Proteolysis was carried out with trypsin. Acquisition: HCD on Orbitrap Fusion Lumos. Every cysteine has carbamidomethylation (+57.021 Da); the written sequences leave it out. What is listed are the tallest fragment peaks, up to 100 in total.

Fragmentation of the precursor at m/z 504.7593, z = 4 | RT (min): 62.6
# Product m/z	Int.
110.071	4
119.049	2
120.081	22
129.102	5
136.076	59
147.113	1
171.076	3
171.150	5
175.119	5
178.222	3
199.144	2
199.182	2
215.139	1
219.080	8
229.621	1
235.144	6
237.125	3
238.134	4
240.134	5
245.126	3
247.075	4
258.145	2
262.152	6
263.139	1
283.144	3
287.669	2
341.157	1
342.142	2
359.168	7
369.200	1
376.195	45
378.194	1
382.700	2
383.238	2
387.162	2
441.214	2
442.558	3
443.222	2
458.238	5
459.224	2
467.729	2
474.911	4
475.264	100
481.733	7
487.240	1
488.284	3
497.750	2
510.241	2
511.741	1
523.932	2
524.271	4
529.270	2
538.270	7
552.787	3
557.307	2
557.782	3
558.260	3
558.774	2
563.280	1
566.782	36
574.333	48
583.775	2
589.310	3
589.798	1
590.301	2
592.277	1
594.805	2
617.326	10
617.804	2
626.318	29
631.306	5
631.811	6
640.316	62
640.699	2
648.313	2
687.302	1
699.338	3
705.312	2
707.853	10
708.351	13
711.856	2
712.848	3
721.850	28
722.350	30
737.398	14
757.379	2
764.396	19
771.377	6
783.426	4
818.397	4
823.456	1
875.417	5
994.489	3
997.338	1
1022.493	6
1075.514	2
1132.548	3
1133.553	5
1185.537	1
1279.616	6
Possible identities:
  KEPAHHDFLGFYVVNSR	firm, 99%
Modifications: none; Monoisotopic mass: 2015.0013 Da; Matched intensity: 72%; Bonds covered: 10 of 16; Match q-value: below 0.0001
Fragment ions: y4 (475.264); b11 2+ (640.316); Y immonium (136.076); y5 (574.333); y3 (376.195); b10 2+ (566.782); b12 2+ iso1 (722.350); b12 2+ (721.850); F immonium (120.081); y6 (737.398); y3-NH3 (359.168); b9 2+ (538.270); b8 2+ (481.733); b13 2+ (771.377); b11 (1279.616); YV-CO internal (235.144); b11-NH3 2+ (631.811); y2 (262.152); y4-NH3 (458.238); b2-H2O (240.134); b11-H2O 2+ (631.306); y1 (175.119); b10 iso1 (1133.553); VV-CO internal (171.150); y4 2+ (238.134); H immonium (110.071); b10 (1132.548); y2-NH3 (245.126); b12-H2O 2+ (712.848); b10-NH3 2+ (558.260); b10-H2O 2+ (557.782); y5 2+ (287.669); y5-NH3 (557.307); PAHHDF internal (705.312); b2 (258.145); VV internal (199.144); b9-H2O 2+ (529.270); YV internal (263.139); b10 3+ (378.194); y6 2+ (369.200); y4-NH3 2+ (229.621)